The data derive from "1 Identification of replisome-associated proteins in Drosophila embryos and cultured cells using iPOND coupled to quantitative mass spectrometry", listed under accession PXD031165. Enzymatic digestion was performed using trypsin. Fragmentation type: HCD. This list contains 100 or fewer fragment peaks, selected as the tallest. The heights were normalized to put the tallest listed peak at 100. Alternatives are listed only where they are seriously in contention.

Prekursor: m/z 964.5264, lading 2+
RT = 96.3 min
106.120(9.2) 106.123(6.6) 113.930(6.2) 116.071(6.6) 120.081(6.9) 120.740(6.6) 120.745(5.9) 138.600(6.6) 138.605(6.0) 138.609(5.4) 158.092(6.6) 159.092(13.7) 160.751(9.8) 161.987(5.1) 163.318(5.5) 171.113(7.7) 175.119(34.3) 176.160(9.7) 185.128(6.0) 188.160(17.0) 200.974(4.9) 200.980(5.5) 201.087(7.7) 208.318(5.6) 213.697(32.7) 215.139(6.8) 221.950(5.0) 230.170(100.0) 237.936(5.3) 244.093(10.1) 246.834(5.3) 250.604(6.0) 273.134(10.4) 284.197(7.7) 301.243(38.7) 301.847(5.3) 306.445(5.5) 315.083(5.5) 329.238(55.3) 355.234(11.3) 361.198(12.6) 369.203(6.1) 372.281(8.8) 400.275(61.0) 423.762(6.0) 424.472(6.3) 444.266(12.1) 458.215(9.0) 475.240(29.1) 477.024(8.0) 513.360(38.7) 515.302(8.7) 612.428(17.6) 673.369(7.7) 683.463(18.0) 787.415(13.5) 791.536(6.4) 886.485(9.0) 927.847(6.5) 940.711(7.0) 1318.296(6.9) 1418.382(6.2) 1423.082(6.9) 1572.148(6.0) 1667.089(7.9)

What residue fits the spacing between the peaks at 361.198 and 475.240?
The two peaks differ by 114.042; this matches asparagine (N), residue mass 114.043.

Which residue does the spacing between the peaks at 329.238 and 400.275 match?
Gap: 71.037 | Match: alanine (A) | Residue mass: 71.037

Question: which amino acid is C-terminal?
The residue is arginine (R).

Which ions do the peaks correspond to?
y1+ at 175.119 | y2+ at 361.198 | y3+ at 475.240 | b1+ at 329.238 | b2+ at 400.275 | b3+ at 513.360 | b4+ at 612.428 | b5+ at 683.463 | y1-NH3+ at 158.092 | y3-NH3+ at 458.215 | a1+ at 301.243 | a2+ at 372.281 | internal VA at 171.113 | internal AI at 185.128 | internal AE at 201.087 | internal EN at 244.093 | internal AIV at 284.197 | internal AIVA at 355.234 | W immonium at 159.092 | intact tag at 230.170

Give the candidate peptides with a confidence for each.
[TMT6plex]-VAIVAVAENELDNWR
Match probability: 99%

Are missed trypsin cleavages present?
It has none.

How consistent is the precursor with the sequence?
Since the calculated m/z is 964.5256, the error works out to +0.8 ppm.